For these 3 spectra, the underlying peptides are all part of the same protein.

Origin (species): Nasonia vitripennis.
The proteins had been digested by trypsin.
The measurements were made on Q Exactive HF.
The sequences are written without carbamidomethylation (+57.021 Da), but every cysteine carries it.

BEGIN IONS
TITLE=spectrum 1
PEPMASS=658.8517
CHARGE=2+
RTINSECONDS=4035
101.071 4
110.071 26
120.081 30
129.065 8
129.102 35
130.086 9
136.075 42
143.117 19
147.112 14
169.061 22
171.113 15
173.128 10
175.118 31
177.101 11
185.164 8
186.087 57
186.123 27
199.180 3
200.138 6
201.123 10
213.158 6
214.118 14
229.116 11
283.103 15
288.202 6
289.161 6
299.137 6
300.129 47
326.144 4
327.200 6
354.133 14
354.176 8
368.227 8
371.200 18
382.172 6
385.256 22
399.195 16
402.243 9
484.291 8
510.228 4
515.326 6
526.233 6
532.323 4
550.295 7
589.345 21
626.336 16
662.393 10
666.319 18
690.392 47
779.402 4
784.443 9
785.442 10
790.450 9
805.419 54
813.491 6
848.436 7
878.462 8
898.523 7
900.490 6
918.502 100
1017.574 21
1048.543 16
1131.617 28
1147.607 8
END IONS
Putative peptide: GQNVLDTGFPIR
Confidence in the match: 0.99
Alternatives: n/a
Annotation:
918.50 y8
186.09 b2
805.42 y7
300.13 b3
690.39 y6
175.12 y1
120.08 Imm-F
1131.62 y10
186.12 internal NV-CO
385.26 y3
169.06 b2-NH3
589.35 y5
1017.57 y9
371.20 a4
399.20 b4
283.10 b3-NH3
214.12 internal NV
229.12 internal LD
201.12 internal LD-CO
185.16 internal VL-CO
368.23 y3-NH3
900.49 y8-H2O
288.20 y2
382.17 b4-NH3
213.16 internal VL
327.20 internal NVL
101.07 Imm-Q
532.32 y4
Probable co-eluting peptide: GIVEEQFILNR, charge 2, m/z 659.36; its peaks: b2 171.11, y2 289.16, y3 402.24, y4 515.33, y5 662.39, y6 790.45, y8 1048.54, y9 1147.61

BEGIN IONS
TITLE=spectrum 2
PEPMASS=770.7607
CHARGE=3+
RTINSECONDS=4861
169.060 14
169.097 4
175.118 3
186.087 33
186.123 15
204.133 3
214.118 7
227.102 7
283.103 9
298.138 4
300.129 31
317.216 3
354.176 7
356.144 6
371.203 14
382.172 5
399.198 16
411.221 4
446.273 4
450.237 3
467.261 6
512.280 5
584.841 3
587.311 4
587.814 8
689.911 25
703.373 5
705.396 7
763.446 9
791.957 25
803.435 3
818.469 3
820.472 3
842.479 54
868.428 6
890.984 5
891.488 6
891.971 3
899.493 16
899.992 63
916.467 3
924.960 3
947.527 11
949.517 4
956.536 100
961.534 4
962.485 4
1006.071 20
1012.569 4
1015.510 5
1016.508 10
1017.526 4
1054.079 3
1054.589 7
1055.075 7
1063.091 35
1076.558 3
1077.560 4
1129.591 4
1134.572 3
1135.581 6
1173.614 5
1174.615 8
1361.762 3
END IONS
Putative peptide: GQNVLDTGFPIRIPVGAETLGR
Confidence in the match: 0.99
Alternatives: n/a
Annotation:
956.54 y18++
899.99 y17++
842.48 y16++
1063.09 y20++
186.09 b2
300.13 b3
689.91 y13++
791.96 y15++
1006.07 y19++
399.20 b4
899.49 y9
186.12 internal NV-CO
169.06 b2-NH3
371.20 a4
947.53 y18-H2O++
283.10 b3-NH3
763.45 y14++
214.12 internal NV
1054.59 y20-H2O++ isotope
891.49 y17-NH3++
512.28 b5
382.17 b4-NH3
703.37 y7
890.98 y17-H2O++
446.27 y4
1012.57 y10
175.12 y1
1054.08 y20-H2O++
584.84 y11++
Probable co-eluting peptide: VSTSQGDKIFAPEEISAMVLGK, charge 3, m/z 769.74; its peaks: y2 204.13, y3 317.22, y7 705.40, b9 916.47, y10 1076.56, b11 1134.57, y11 1173.61

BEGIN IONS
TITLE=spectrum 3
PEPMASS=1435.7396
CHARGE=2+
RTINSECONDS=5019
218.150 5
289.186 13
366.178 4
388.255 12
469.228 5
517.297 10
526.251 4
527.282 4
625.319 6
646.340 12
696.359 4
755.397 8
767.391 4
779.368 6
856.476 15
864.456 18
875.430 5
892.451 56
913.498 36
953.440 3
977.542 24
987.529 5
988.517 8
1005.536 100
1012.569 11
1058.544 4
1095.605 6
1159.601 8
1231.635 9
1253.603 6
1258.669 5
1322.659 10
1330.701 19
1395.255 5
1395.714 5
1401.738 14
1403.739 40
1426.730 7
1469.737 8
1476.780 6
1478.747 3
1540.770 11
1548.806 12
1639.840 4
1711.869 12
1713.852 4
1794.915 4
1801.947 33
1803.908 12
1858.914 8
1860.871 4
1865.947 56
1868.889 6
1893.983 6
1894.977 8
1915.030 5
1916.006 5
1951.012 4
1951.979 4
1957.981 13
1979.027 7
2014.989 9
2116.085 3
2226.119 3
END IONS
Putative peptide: ILNGELDHLPEVAFYM[+15.9949]VGPIEEVAAK
Confidence in the match: 0.99
Alternatives: n/a
Annotation:
1005.54 b9
892.45 b8
1865.95 y17
1403.74 parent-CH4SO++
913.50 y9
1801.95 y17-CH4SO
977.54 a9
1330.70 b12
864.46 a8
856.48 y8
1401.74 b13
289.19 y3
1957.98 b17
1548.81 b14
646.34 y6
388.26 y4
1711.87 b15
1012.57 y10
1540.77 y14
517.30 y5
1322.66 y12
1231.64 b11
2014.99 b18
755.40 b7
1469.74 y13
1858.91 b16
988.52 b9-NH3
1159.60 y11
1894.98 b17-CH4SO isotope
1979.03 y18
1426.73 parent-H2O++
1476.78 y14-CH4SO
1893.98 b17-CH4SO
1095.61 y11-CH4SO
987.53 b9-H2O
1258.67 y12-CH4SO
1915.03 y18-CH4SO
218.15 y2
875.43 b8-NH3
469.23 internal PIEE
1639.84 y15
1058.54 y19++
527.28 b5
1794.92 b16-CH4SO
366.18 internal LDH
2116.09 y19

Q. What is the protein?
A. ATP synthase subunit beta (A0A7M6UFJ1).

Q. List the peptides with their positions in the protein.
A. GQNVLDTGFPIR (113-124), GQNVLDTGFPIRIPVGAETLGR (113-134), ILNGELDHLPEVAFYMVGPIEEVAAK (485-510).

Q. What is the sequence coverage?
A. 48 of 517 residues, which is 9%.